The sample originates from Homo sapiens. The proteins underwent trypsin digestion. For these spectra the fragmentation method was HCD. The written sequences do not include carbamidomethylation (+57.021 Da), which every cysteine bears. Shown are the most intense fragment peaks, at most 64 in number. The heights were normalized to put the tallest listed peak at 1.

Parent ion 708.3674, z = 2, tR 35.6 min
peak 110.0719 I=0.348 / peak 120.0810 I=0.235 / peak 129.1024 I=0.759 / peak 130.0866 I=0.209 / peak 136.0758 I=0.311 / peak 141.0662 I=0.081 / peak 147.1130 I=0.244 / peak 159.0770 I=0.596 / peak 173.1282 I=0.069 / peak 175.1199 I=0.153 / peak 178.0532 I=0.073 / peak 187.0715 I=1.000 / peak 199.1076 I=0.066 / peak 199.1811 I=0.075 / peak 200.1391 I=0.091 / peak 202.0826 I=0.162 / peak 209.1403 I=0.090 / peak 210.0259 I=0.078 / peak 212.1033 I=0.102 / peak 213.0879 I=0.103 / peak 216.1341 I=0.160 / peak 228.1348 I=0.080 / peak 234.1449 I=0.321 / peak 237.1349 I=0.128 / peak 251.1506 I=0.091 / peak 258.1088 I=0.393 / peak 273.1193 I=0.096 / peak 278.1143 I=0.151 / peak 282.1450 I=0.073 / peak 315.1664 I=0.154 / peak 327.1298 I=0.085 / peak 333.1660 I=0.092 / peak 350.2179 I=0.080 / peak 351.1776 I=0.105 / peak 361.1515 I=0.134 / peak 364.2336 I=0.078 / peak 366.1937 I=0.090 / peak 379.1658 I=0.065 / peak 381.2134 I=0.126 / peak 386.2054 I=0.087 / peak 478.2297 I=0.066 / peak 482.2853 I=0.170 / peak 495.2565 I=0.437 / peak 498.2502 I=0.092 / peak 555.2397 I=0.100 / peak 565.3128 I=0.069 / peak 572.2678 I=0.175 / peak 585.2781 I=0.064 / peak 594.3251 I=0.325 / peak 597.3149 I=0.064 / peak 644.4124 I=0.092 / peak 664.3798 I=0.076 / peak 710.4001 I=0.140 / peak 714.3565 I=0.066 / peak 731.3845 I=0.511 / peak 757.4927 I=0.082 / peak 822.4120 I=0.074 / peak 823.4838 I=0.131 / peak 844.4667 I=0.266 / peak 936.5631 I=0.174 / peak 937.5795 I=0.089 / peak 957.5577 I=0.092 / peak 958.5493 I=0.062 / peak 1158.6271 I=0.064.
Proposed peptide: DAASNLIHVNFSK, probability 99%
Chemical formula: C62H98N18O20
Monoisotopic mass: 1414.7205 Da
Mass error: -0.2 ppm
Share of listed intensity explained: 74%
Protein: Dynein axonemal heavy chain 17 (DNAH17, Q9UFH2)
Position in protein: 664-676
Organism: Homo sapiens
Measured neutral mass: 1414.720 Da
Residues the ladder does not order: D1-A2, S4-N5
Identified fragments:
peak 110.0719 I=0.348 imm H / peak 120.0810 I=0.235 imm F / peak 129.1024 I=0.759 y1-H2O / peak 130.0866 I=0.209 y1-NH3 / peak 136.0758 I=0.311 n/a / peak 141.0662 I=0.081 n/a / peak 147.1130 I=0.244 y1 / peak 159.0770 I=0.596 a2 / peak 173.1282 I=0.069 n/a / peak 175.1199 I=0.153 n/a / peak 178.0532 I=0.073 n/a / peak 187.0715 I=1.000 b2 / peak 199.1076 I=0.066 n/a / peak 199.1811 I=0.075 n/a / peak 200.1391 I=0.091 internal NL-CO / peak 202.0826 I=0.162 internal SN / peak 209.1403 I=0.090 internal HV-CO / peak 210.0259 I=0.078 n/a / peak 212.1033 I=0.102 n/a / peak 213.0879 I=0.103 n/a / peak 216.1341 I=0.160 y2-H2O / peak 228.1348 I=0.080 internal NL / peak 234.1449 I=0.321 y2 / peak 237.1349 I=0.128 internal HV / peak 251.1506 I=0.091 internal IH / peak 258.1088 I=0.393 b3 / peak 273.1193 I=0.096 internal ASN / peak 278.1143 I=0.151 n/a / peak 282.1450 I=0.073 n/a / peak 315.1664 I=0.154 internal SNL / peak 327.1298 I=0.085 b4-H2O / peak 333.1660 I=0.092 n/a / peak 350.2179 I=0.080 internal IHV / peak 351.1776 I=0.105 internal HVN / peak 361.1515 I=0.134 n/a / peak 364.2336 I=0.078 internal LIH / peak 366.1937 I=0.090 y6^2+ / peak 379.1658 I=0.065 n/a / peak 381.2134 I=0.126 y3 / peak 386.2054 I=0.087 internal ASNL / peak 478.2297 I=0.066 y4-NH3 / peak 482.2853 I=0.170 n/a / peak 495.2565 I=0.437 y4 / peak 498.2502 I=0.092 internal HVNF / peak 555.2397 I=0.100 b6-NH3 / peak 565.3128 I=0.069 n/a / peak 572.2678 I=0.175 b6 / peak 585.2781 I=0.064 n/a / peak 594.3251 I=0.325 y5 / peak 597.3149 I=0.064 n/a / peak 644.4124 I=0.092 n/a / peak 664.3798 I=0.076 n/a / peak 710.4001 I=0.140 n/a / peak 714.3565 I=0.066 y6-NH3 / peak 731.3845 I=0.511 y6 / peak 757.4927 I=0.082 n/a / peak 822.4120 I=0.074 b8 / peak 823.4838 I=0.131 n/a / peak 844.4667 I=0.266 y7 / peak 936.5631 I=0.174 n/a / peak 937.5795 I=0.089 n/a / peak 957.5577 I=0.092 y8 / peak 958.5493 I=0.062 n/a / peak 1158.6271 I=0.064 y10.